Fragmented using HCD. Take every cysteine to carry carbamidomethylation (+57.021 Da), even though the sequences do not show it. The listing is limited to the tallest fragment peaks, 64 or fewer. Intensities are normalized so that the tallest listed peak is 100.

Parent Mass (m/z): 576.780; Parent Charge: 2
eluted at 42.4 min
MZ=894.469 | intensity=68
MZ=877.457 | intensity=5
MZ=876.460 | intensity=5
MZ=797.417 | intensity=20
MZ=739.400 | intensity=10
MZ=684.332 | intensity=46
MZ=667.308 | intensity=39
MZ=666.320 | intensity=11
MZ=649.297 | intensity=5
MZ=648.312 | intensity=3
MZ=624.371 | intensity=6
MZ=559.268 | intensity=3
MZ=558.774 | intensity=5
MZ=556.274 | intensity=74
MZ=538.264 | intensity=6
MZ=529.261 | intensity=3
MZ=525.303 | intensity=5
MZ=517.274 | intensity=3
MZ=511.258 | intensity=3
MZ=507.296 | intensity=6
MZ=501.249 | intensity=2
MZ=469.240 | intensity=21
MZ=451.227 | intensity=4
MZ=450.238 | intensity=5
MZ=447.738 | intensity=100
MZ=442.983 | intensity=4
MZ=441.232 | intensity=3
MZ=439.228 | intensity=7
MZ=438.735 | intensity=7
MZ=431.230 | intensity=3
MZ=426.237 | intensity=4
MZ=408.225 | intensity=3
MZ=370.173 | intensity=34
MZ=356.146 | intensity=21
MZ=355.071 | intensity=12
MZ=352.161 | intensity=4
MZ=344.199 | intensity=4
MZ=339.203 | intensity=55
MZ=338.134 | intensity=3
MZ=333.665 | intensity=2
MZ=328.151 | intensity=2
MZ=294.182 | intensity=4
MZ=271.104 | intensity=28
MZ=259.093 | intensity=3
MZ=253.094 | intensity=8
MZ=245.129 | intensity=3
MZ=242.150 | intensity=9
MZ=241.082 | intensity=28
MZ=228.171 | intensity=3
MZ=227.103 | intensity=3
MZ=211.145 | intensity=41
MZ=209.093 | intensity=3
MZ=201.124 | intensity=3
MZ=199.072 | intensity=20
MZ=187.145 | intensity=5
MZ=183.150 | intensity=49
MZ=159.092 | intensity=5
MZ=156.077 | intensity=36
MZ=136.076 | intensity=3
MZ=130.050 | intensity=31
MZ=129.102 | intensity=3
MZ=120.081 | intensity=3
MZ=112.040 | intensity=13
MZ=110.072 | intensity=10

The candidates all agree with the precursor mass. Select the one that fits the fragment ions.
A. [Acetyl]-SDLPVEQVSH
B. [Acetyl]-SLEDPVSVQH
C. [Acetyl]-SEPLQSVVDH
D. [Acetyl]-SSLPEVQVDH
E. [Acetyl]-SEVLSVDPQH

Answer: C

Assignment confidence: confident
Annotation:
imm(H) 110.07
b1 130.05
y1 156.08
int. PL-CO 183.15
int. EP-H2O 209.09
int. PL 211.15
int. EP 227.10
b2-H2O 241.08
int. LQ 242.15
y2-H2O 253.09
b2 259.09
y2 271.10
a3 328.15
y6-H2O^2 333.67
b3-H2O 338.13
int. PLQ 339.20
y3-H2O 352.16
b3 356.15
y3 370.17
int. PLQS 426.24
y8-H2O^2 438.74
y8-NH3^2 439.23
y8^2 447.74
y4 469.24
int. PLQSV 525.30
y5-H2O 538.26
y5 556.27
int. PLQSVV 624.37
y6-NH3 667.31
y7 797.42
y8-H2O 876.46
y8-H2O isotope 877.46
y8 894.47